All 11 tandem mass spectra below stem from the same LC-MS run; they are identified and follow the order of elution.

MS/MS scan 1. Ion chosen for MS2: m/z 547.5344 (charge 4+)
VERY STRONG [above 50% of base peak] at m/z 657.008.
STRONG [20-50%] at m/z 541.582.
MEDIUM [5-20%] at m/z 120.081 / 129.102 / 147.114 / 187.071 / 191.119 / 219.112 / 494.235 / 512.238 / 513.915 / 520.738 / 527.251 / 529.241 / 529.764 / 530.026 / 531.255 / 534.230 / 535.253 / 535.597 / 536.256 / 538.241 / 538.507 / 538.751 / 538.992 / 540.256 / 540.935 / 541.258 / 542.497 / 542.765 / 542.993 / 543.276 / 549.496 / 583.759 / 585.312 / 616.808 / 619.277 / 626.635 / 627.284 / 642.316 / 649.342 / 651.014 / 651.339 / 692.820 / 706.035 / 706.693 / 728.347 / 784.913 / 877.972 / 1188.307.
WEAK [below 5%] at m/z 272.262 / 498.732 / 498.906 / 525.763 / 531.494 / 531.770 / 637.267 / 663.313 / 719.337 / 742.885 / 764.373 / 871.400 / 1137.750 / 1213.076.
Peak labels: 147.114 = y1, 784.913 = y13^2+, 657.008 = y17^3+, 706.035 = y18^3+, 219.112 = b2, 619.277 = b6, 585.312 = b15^3+, 129.102 = y1-18, 651.339 = y11-17^2+, 191.119 = a2, 543.276 = precursor-17^4+, 120.081 = immonium F
Likeliest peptide: AFSQNAHLVQHQRVHTGEK
Certainty: 0.90
Mods: none; Chemical formula: C94H147N33O28

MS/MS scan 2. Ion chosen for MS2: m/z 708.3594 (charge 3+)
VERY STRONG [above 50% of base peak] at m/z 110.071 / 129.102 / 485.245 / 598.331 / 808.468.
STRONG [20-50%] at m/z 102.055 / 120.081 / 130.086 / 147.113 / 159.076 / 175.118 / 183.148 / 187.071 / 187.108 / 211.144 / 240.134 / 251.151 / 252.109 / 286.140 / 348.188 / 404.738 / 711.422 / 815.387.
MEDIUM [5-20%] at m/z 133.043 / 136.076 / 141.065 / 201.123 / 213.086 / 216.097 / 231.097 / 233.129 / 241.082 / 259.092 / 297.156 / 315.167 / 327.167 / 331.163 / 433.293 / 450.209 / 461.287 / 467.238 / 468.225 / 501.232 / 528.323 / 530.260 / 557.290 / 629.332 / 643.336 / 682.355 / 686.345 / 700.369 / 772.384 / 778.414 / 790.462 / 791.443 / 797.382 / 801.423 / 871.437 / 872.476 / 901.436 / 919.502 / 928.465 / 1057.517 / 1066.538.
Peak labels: 147.113 = y1, 348.188 = y3, 485.245 = y4, 598.331 = y5, 711.422 = y6, 808.468 = y7, 404.738 = y7^2+, 1066.538 = y9, 187.071 = b2, 286.140 = b3, 501.232 = b5, 629.332 = b6, 315.167 = b6^2+, 700.369 = b7, 815.387 = b8, 928.465 = b9, 1057.517 = b10, 129.102 = y1-18, 130.086 = y1-17, 331.163 = y3-17, 467.238 = y4-18, 468.225 = y4-17, 790.462 = y7-18, 791.443 = y7-17, 919.502 = y8-18, 682.355 = b7-18, 797.382 = b8-18, 159.076 = a2, 183.148 = int(PL-28), 187.108 = int(VS), 211.144 = int(PL), 216.097 = int(SQ), 231.097 = int(EE-28), 241.082 = int(EE-18), 251.151 = int(LH), 252.109 = int(HN), 259.092 = int(EE), 461.287 = int(PLLH), 102.055 = immonium E, 110.071 = immonium H
Likeliest peptide: ADVSQKADLEEEPLLHNSK
Certainty: 0.99
Mods: none; Chemical formula: C90H147N25O34

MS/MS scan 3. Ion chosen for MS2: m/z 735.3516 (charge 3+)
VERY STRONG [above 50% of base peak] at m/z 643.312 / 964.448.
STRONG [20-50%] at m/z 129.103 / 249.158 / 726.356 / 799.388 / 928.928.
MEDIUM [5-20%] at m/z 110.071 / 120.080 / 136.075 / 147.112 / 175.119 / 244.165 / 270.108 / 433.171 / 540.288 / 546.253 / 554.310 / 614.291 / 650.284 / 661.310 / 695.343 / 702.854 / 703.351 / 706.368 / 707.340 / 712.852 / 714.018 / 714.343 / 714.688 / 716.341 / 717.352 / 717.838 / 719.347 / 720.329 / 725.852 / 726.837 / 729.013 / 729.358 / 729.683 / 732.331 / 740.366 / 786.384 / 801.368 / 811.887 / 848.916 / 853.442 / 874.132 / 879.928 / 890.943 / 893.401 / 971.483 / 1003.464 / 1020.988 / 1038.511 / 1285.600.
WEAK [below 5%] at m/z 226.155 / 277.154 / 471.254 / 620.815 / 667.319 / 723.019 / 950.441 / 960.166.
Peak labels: 175.119 = y1, 661.310 = y12^2+, 799.388 = y14^2+, 848.916 = y15^2+, 928.928 = y16^2+, 964.448 = y17^2+, 1020.988 = y18^2+, 277.154 = b2, 249.158 = a2, 729.683 = precursor-17^3+, 136.075 = immonium Y
Likeliest peptide: YIAC[+57.0215]VYLESNADTTSQGRR
Certainty: 0.90
Mods: carbamidomethylation on C4; Chemical formula: C92H146N28O33S

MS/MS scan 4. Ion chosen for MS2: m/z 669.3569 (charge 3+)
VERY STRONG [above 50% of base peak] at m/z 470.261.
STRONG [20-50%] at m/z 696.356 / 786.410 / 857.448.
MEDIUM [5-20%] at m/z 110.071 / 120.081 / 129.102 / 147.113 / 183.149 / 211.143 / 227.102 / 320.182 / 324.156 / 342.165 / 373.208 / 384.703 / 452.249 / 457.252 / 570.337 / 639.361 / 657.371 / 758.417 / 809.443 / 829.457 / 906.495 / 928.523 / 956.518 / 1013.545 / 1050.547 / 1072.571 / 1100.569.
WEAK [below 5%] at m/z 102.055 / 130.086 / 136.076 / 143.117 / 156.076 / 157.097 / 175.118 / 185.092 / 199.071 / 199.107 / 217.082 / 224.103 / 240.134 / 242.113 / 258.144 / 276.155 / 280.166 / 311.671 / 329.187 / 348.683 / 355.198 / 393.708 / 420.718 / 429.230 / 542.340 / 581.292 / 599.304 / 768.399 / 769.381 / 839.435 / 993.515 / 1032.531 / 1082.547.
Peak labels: 147.113 = y1, 276.155 = y2, 373.208 = y3, 470.261 = y4, 599.304 = y5, 696.356 = y6, 348.683 = y6^2+, 809.443 = y7, 906.495 = y8, 1050.547 = y10, 457.252 = b4, 570.337 = b5, 657.371 = b6, 329.187 = b6^2+, 786.410 = b7, 393.708 = b7^2+, 857.448 = b8, 429.230 = b8^2+, 956.518 = b9, 1013.545 = b10, 1100.569 = b11, 129.102 = y1-18, 130.086 = y1-17, 258.144 = y2-18, 355.198 = y3-18, 452.249 = y4-18, 581.292 = y5-18, 1032.531 = y10-18, 120.081 = b2-17^2+, 639.361 = b6-18, 320.182 = b6-18^2+, 768.399 = b7-18, 769.381 = b7-17, 384.703 = b7-18^2+, 839.435 = b8-18, 420.718 = b8-17^2+, 542.340 = a5, 758.417 = a7, 829.457 = a8, 928.523 = a9, 1072.571 = a11, 157.097 = int(VG), 183.149 = int(PL-28), 185.092 = int(SP), 199.071 = int(SE-18), 199.107 = int(PE-28), 211.143 = int(PL), 217.082 = int(SE), 224.103 = int(GSP-18), 227.102 = int(PE), 242.113 = int(GSP), 324.156 = int(PEP), 102.055 = immonium E
Likeliest peptide: RVSNLSEAVGSPLPEPPEK
Certainty: 0.99
Mods: none; Chemical formula: C87H144N24O30

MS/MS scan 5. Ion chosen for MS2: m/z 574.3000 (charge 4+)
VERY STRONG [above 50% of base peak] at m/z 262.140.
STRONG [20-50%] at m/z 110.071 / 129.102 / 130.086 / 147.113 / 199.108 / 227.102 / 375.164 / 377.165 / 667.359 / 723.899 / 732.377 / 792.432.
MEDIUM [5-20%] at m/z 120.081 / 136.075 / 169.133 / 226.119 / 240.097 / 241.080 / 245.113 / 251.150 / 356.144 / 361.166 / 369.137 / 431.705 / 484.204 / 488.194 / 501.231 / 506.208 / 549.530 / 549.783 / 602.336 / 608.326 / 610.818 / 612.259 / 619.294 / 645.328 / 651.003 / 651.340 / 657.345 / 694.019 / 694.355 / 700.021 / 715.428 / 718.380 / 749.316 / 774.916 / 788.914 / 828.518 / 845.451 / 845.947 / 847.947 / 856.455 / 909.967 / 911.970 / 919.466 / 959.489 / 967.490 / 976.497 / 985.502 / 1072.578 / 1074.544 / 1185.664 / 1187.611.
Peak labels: 147.113 = y1, 262.140 = y2, 377.165 = y3, 506.208 = y4, 619.294 = y5, 732.377 = y6, 610.818 = y10^2+, 667.359 = y11^2+, 723.899 = y12^2+, 792.432 = y13^2+, 856.455 = y14^2+, 700.021 = y17^3+, 549.530 = y18^4+, 1074.544 = b9, 129.102 = y1-18, 130.086 = y1-17, 245.113 = y2-17, 488.194 = y4-18, 847.947 = y14-17^2+, 911.970 = y15-17^2+, 976.497 = y16-17^2+, 169.133 = a2, 199.108 = int(PE-28), 227.102 = int(PE), 251.150 = int(HL), 356.144 = int(PEE), 484.204 = int(PEEQ), 612.259 = int(PEEQQ), 749.316 = int(PEEQQH), 110.071 = immonium H, 120.081 = immonium F, 549.783 = y18^4+ 13C
Likeliest peptide: VPEEQQHLLFRGQLLEDDK
Certainty: 0.99
Mods: none; Chemical formula: C101H160N28O33

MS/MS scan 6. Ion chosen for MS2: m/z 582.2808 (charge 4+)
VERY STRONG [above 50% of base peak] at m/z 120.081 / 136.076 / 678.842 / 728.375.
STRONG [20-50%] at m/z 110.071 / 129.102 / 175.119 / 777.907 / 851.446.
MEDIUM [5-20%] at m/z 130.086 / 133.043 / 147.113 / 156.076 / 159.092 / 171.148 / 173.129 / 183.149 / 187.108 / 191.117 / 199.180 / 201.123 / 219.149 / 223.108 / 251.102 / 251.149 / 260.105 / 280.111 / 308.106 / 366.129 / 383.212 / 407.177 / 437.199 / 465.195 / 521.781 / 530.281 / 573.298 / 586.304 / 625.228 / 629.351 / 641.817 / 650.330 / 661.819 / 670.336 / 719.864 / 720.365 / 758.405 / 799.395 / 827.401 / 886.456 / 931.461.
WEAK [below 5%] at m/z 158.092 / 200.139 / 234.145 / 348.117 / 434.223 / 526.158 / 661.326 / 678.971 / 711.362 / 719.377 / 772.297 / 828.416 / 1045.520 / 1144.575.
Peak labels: 175.119 = y1, 383.212 = y3, 530.281 = y4, 629.351 = y5, 886.456 = y7, 521.781 = y8^2+, 586.304 = y9^2+, 650.330 = y10^2+, 678.842 = y11^2+, 728.375 = y12^2+, 777.907 = y13^2+, 851.446 = y14^2+, 931.461 = y15^2+, 251.102 = b2, 366.129 = b3, 465.195 = b4, 625.228 = b5, 772.297 = b6, 158.092 = y1-17, 641.817 = y10-17^2+, 670.336 = y11-17^2+, 719.377 = y12-18^2+, 719.864 = y12-17^2+, 348.117 = b3-18, 223.108 = a2, 437.199 = a4, 260.105 = int(VC[+57.0215]), 280.111 = int(C[+57.0215]F-28), 308.106 = int(C[+57.0215]F), 407.177 = int(VC[+57.0215]F), 110.071 = immonium H, 120.081 = immonium F, 133.043 = immonium C(cam), 136.076 = immonium Y, 720.365 = y12-17^2+ 13C
Likeliest peptide: YSDVC[+57.0215]FVVGQERQEVFAHR
Certainty: 0.99
Mods: carbamidomethylation on C5; Chemical formula: C102H152N30O31S

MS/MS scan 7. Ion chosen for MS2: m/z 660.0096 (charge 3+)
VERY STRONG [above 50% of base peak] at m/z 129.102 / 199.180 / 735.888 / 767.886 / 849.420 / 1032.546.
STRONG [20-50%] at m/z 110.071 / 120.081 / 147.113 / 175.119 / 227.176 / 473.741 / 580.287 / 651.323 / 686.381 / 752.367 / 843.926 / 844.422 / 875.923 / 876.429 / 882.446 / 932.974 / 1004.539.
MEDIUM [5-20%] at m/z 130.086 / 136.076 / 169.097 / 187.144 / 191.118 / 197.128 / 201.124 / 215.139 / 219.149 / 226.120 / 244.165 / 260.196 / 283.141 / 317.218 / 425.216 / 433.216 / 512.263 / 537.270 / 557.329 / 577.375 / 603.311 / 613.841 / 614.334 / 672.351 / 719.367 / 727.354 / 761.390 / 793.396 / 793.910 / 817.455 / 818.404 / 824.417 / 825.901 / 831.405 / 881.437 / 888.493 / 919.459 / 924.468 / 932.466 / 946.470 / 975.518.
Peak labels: 175.119 = y1, 433.216 = y4, 580.287 = y5, 651.323 = y6, 752.367 = y7, 849.420 = y8, 425.216 = y8^2+, 946.470 = y9, 473.741 = y9^2+, 825.901 = y16^2+, 882.446 = y17^2+, 932.974 = y18^2+, 215.139 = b2, 817.455 = b7, 888.493 = b8, 975.518 = b9, 1032.546 = b10, 831.405 = y8-18, 924.468 = y18-17^2+, 197.128 = b2-18, 793.396 = b16-17^2+, 187.144 = a2, 120.081 = immonium F
Likeliest peptide: LTLGRFEASGPPTAFGNSR
Certainty: 0.99
Mods: none; Chemical formula: C87H136N26O27

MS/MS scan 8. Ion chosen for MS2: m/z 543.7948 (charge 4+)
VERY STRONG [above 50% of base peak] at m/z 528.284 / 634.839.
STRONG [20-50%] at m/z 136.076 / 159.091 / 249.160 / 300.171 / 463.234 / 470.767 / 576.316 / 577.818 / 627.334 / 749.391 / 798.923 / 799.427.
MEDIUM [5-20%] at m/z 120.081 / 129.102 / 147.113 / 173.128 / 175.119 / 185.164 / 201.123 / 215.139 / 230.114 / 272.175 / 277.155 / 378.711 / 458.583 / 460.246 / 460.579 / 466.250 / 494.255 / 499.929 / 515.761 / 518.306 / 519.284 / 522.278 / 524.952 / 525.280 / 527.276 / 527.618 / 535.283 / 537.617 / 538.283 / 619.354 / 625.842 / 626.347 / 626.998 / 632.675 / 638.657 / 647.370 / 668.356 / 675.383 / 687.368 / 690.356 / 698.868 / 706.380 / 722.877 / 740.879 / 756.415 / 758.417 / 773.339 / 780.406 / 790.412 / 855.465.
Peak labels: 175.119 = y1, 518.306 = y5, 619.354 = y6, 756.415 = y7, 378.711 = y7^2+, 470.767 = y9^2+, 528.284 = y10^2+, 577.818 = y11^2+, 634.839 = y12^2+, 698.868 = y13^2+, 466.250 = y13^3+, 749.391 = y14^2+, 499.929 = y14^3+, 798.923 = y15^2+, 855.465 = y16^2+, 632.675 = y17^3+, 277.155 = b2, 463.234 = b3, 576.316 = b4, 675.383 = b5, 519.284 = y10-18^2+, 625.842 = y12-18^2+, 690.356 = y13-17^2+, 740.879 = y14-17^2+, 790.412 = y15-17^2+, 758.417 = b6-18, 249.160 = a2, 173.128 = int(VT-28), 201.123 = int(VT), 230.114 = int(TQ), 272.175 = int(WL-28), 300.171 = int(WL), 136.076 = immonium Y, 159.091 = immonium W, 799.427 = y15^2+ 13C
Likeliest peptide: LYWLVTQNVDALHTKAGSR
Certainty: 0.99
Mods: none; Chemical formula: C98H154N28O28

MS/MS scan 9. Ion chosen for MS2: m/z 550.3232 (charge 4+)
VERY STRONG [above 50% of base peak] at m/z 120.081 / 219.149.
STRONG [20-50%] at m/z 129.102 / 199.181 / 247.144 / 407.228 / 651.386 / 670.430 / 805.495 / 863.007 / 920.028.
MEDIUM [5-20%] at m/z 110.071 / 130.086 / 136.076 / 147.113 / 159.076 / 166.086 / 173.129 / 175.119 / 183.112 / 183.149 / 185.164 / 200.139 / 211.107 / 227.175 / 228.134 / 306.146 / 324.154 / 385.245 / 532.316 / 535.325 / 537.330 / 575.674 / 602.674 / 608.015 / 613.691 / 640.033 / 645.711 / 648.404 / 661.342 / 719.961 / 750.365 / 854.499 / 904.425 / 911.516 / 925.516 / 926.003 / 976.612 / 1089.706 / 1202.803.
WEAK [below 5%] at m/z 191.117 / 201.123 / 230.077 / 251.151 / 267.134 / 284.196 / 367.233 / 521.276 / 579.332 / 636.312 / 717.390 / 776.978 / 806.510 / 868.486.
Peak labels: 147.113 = y1, 407.228 = y3, 535.325 = y4, 648.404 = y5, 976.612 = y8, 1089.706 = y9, 1202.803 = y10, 670.430 = y11^2+, 719.961 = y12^2+, 776.978 = y13^2+, 805.495 = y14^2+, 537.330 = y14^3+, 863.007 = y15^2+, 575.674 = y15^3+, 920.028 = y16^2+, 613.691 = y16^3+, 651.386 = y17^3+, 247.144 = b2, 129.102 = y1-18, 130.086 = y1-17, 854.499 = y15-17^2+, 911.516 = y16-17^2+, 219.149 = a2, 173.129 = int(IS-28), 183.112 = int(IS-18), 199.181 = int(LI-28), 200.139 = int(LN-28), 201.123 = int(IS), 227.175 = int(LI), 228.134 = int(LN), 230.077 = int(ND), 251.151 = int(HL), 110.071 = immonium H, 120.081 = immonium F, 136.076 = immonium Y
Likeliest peptide: FVLNDGNVHLISLKIKPYK
Certainty: 0.99
Mods: none; Chemical formula: C104H168N26O26

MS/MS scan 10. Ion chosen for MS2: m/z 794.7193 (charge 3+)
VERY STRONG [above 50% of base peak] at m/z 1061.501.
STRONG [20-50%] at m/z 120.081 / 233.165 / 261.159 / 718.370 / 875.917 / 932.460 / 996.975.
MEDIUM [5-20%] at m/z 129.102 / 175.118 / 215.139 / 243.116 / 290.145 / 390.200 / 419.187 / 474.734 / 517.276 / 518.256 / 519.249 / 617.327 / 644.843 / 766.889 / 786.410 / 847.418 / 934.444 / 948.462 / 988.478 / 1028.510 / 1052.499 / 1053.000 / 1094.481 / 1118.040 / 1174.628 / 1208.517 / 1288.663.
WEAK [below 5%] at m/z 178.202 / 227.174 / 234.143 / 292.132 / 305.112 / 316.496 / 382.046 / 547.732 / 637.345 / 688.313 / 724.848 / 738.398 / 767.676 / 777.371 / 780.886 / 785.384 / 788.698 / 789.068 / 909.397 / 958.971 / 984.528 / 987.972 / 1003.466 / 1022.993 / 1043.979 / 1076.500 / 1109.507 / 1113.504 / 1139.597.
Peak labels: 175.118 = y1, 290.145 = y2, 419.187 = y3, 518.256 = y4, 617.327 = y5, 718.370 = y6, 847.418 = y7, 934.444 = y8, 1094.481 = y9, 547.732 = y9^2+, 1208.517 = y10, 875.917 = y14^2+, 932.460 = y15^2+, 996.975 = y16^2+, 1061.501 = y17^2+, 1118.040 = y18^2+, 261.159 = b2, 390.200 = b3, 519.249 = b4, 948.462 = b7, 474.734 = b7^2+, 1174.628 = b9, 1288.663 = b10, 644.843 = b10^2+, 724.848 = b11^2+, 987.972 = y16-18^2+, 988.478 = y16-17^2+, 1052.499 = y17-18^2+, 1053.000 = y17-17^2+, 1109.507 = y18-17^2+, 233.165 = a2, 227.174 = int(IL), 120.081 = immonium F
Likeliest peptide: FLEELC[+57.0215]RILNC[+57.0215]SETVVEDR
Certainty: 0.99
Mods: carbamidomethylation on C6 and carbamidomethylation on C11; Chemical formula: C100H164N28O35S2

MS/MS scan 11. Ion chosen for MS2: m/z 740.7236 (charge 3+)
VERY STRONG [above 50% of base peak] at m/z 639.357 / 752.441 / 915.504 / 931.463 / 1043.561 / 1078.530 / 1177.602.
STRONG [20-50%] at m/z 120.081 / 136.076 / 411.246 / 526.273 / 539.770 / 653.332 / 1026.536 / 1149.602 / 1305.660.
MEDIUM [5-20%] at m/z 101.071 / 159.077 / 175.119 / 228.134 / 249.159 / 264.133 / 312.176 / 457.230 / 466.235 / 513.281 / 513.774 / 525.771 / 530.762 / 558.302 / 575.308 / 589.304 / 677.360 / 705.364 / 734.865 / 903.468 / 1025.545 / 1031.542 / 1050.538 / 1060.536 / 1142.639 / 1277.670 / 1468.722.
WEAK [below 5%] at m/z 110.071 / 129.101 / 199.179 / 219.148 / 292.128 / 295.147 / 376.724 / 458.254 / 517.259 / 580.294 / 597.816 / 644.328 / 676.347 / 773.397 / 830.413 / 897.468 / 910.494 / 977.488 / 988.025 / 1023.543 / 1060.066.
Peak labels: 175.119 = y1, 312.176 = y2, 411.246 = y3, 526.273 = y4, 639.357 = y5, 752.441 = y6, 376.724 = y6^2+, 915.504 = y7, 458.254 = y7^2+, 1043.561 = y8, 1142.639 = y9, 988.025 = y16^2+, 1031.542 = y17^2+, 1060.066 = y18^2+, 159.077 = b2, 558.302 = b6, 705.364 = b7, 931.463 = b9, 466.235 = b9^2+, 1078.530 = b10, 539.770 = b10^2+, 1177.602 = b11, 589.304 = b11^2+, 1305.660 = b12, 653.332 = b12^2+, 1468.722 = b13, 734.865 = b13^2+, 295.147 = y2-17, 1025.545 = y8-18, 1026.536 = y8-17, 513.281 = y8-18^2+, 513.774 = y8-17^2+, 457.230 = b9-18^2+, 530.762 = b10-18^2+, 580.294 = b11-18^2+, 644.328 = b12-18^2+, 903.468 = a9, 1050.538 = a10, 1149.602 = a11, 1277.670 = a12, 228.134 = int(VQ), 264.133 = int(QY-28), 292.128 = int(QY), 101.071 = immonium Q, 110.071 = immonium H, 120.081 = immonium F, 136.076 = immonium Y
Likeliest peptide: TGSGVRFPEFVQYLLDVHR
Certainty: 0.99
Mods: none; Chemical formula: C102H154N28O28

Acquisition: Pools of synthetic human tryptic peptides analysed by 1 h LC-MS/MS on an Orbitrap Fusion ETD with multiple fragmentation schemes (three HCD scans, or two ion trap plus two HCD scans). Experimental condition: run type: standard. Precursor fragmentation: HCD. These are synthetic peptides, not a digest.